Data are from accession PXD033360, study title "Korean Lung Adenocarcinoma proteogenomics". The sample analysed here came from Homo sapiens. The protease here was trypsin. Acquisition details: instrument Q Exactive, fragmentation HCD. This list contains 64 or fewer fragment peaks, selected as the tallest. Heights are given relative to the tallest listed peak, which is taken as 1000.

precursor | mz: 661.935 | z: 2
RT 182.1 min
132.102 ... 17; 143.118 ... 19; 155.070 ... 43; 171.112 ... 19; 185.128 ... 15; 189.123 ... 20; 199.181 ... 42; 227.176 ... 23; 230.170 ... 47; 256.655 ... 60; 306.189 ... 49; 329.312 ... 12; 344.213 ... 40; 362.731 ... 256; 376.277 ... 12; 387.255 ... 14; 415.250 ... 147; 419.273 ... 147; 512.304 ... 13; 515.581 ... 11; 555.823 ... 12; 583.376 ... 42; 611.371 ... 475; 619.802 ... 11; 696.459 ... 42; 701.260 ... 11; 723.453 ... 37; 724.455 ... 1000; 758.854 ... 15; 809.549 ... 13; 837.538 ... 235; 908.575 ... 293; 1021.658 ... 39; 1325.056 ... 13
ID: (+229.16)-NAPVLLALLGI
Chance of being right: 0.99
Modified residues: a TMT 6/10/11-plex tag on the N-terminus
Elemental formula: C60[13C]4H112N13[15N]O15
Explained intensity: 78%
Cleavages seen: 10 of 10
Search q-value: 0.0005
Protein: Glucose-6-phosphate isomerase (GPI, P06744)
Observed mass: 1321.855 Da
Order taken from the database: none
Identified fragments:
132.102 ... 17 (y1); 143.118 ... 19 (none); 155.070 ... 43 (none); 171.112 ... 19 (y2-H2O); 185.128 ... 15 (LA internal); 189.123 ... 20 (y2); 199.181 ... 42 (LL-CO internal); 227.176 ... 23 (LL internal); 230.170 ... 47 (tag ion); 256.655 ... 60 (none); 306.189 ... 49 (none); 329.312 ... 12 (none); 344.213 ... 40 (b1); 362.731 ... 256 (none); 376.277 ... 12 (none); 387.255 ... 14 (a2); 415.250 ... 147 (b2); 419.273 ... 147 (none); 512.304 ... 13 (b3); 515.581 ... 11 (none); 555.823 ... 12 (none); 583.376 ... 42 (a4); 611.371 ... 475 (b4); 619.802 ... 11 (none); 696.459 ... 42 (a5); 701.260 ... 11 (none); 723.453 ... 37 (none); 724.455 ... 1000 (b5); 758.854 ... 15 (none); 809.549 ... 13 (a6); 837.538 ... 235 (b6); 908.575 ... 293 (b7); 1021.658 ... 39 (b8); 1325.056 ... 13 (none)